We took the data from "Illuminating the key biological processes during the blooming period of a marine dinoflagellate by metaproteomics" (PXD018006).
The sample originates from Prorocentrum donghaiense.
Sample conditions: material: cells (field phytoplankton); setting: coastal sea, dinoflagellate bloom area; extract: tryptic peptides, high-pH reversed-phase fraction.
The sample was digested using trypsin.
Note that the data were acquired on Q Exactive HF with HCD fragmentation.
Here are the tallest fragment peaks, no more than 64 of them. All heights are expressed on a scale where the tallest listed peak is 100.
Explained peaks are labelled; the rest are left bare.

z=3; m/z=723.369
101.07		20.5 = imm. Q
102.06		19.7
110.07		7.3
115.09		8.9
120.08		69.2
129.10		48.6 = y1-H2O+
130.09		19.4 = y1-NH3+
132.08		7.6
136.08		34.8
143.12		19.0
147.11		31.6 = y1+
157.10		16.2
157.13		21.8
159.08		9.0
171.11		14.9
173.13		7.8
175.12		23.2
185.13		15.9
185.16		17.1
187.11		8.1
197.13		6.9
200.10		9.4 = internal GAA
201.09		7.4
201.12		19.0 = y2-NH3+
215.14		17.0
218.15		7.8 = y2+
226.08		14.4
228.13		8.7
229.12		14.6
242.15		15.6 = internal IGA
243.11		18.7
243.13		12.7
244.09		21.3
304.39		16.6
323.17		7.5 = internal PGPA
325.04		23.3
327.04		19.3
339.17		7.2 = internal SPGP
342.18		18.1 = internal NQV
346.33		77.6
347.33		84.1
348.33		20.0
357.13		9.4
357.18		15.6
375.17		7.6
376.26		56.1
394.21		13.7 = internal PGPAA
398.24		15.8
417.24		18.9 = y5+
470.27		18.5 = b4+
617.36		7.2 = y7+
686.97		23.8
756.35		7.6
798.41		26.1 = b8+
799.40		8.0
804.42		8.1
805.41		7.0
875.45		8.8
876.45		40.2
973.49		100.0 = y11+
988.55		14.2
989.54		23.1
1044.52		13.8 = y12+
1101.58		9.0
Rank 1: KNQVSSPGPAASAPSGDSIGAAAK (90%)
PTMs: none
Elemental formula: C90H150N28O34
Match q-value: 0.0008
Source protein: Peridinin-chlorophyll a-binding protein (PCP, A0A2U8YM09)
Location: 201-224
Neutral mass: 2167.085 Da